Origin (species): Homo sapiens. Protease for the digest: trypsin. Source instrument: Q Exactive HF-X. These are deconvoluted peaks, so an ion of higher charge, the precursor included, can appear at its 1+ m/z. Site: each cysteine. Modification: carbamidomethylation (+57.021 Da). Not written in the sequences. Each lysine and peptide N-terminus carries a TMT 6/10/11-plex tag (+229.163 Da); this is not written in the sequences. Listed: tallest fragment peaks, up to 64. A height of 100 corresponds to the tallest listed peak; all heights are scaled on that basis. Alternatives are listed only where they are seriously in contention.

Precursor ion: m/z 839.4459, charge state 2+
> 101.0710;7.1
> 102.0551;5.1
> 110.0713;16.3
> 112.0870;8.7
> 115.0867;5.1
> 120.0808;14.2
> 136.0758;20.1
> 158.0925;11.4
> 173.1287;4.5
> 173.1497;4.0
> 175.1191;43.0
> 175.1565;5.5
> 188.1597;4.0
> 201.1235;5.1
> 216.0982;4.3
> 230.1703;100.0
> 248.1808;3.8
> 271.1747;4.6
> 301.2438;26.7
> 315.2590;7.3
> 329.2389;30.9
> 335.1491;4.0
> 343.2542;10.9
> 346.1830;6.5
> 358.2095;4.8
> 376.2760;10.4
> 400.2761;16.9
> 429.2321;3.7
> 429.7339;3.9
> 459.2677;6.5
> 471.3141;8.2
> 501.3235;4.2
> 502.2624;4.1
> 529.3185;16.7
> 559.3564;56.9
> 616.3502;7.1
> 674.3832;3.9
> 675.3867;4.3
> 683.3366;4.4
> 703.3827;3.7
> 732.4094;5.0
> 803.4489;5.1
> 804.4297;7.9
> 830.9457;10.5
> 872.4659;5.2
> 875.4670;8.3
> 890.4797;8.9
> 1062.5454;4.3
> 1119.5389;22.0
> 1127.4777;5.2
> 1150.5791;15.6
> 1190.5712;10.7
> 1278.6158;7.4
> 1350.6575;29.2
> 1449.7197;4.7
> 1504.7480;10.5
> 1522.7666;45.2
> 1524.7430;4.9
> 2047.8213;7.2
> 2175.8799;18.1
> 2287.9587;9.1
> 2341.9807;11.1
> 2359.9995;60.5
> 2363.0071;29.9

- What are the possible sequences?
  VAESSTAEDALSIR 99%

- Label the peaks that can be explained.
  imm(E): 102.0551
imm(R-NH3): 112.0870
y1-NH3: 158.0925
y1: 175.1191
whole tag: 230.1703
y2-NH3: 271.1747
a1: 301.2438
b1: 329.2389
y3-NH3: 358.2095
b2: 400.2761
a3: 501.3235
b3: 529.3185
y5: 559.3564
b4: 616.3502
y6: 674.3832
a5: 675.3867
b5: 703.3827
b6: 804.4297
b7: 875.4670
y10: 1062.5454
b9: 1119.5389
b10: 1190.5712
y12: 1278.6158